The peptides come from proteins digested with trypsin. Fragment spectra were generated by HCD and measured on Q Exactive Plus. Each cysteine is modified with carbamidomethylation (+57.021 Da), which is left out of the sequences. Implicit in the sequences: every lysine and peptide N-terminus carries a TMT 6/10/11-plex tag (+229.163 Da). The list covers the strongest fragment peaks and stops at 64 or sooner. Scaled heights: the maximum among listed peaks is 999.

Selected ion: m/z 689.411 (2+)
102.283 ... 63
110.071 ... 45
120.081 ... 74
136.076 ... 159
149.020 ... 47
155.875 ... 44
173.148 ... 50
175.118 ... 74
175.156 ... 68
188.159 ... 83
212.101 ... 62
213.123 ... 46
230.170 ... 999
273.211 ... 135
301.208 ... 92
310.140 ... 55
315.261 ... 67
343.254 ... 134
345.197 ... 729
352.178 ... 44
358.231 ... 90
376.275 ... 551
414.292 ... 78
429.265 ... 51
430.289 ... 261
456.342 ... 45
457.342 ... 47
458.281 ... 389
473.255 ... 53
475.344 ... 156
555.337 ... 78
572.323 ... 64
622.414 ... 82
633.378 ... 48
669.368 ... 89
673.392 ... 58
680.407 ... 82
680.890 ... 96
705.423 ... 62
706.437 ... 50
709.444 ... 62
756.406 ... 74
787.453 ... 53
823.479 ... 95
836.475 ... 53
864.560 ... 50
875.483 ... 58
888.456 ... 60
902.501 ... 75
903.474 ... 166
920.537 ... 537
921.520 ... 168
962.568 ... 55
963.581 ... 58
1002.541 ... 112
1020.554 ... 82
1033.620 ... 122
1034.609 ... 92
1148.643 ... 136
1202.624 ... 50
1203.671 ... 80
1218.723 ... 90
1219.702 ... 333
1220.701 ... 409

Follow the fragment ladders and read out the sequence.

Taking the precursor at m/z 689.411 with its charge of 2+, we get a neutral mass of 1376.807 Da.

y series, reading in from the C-terminus, initial value water plus a proton (19.018):
y1 376.275: +357.257 = K(+229.16)
y2 475.344: +99.069 = V
y3 622.414: +147.070 = F
y4 709.444: +87.030 = S
y5 823.479: +114.035 = N
y6 920.537: +97.058 = P
y7 1033.620: +113.083 = L/I
Subtract the last y ion from the whole peptide (MH+): 344.19 = D with the terminal +229.16

b series | from N-terminus | start H+ (1.007):
b1 345.197: +344.190 = D with the terminal +229.16
b2 458.281: +113.084 = L/I
b3 555.337: +97.056 = P
b4 669.368: +114.031 = N
b5 756.406: +87.038 = S
b6 903.474: +147.068 = F
b7 1002.541: +99.067 = V
From the last b ion up to MH+ less water: 357.26 = K(+229.16)

The match is DLPNSFVK (calculated mass 1376.807 Da). The masses do not tell L from I, so that choice is not read from the ladders.

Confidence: 99%
Labelled peaks: {"230.170": "cleaved tag", "345.197": "b1", "376.275": "y1", "920.537": "y6", "458.281": "b2", "430.289": "a2", "903.474": "b6", "475.344": "y2", "1033.620": "y7", "1002.541": "b7", "680.890": "precursor-NH3++", "823.479": "y5", "669.368": "b4", "622.414": "y3", "680.407": "precursor-H2O++", "555.337": "b3", "120.081": "imm F", "756.406": "b5", "212.101": "int PN", "709.444": "y4", "875.483": "a6"}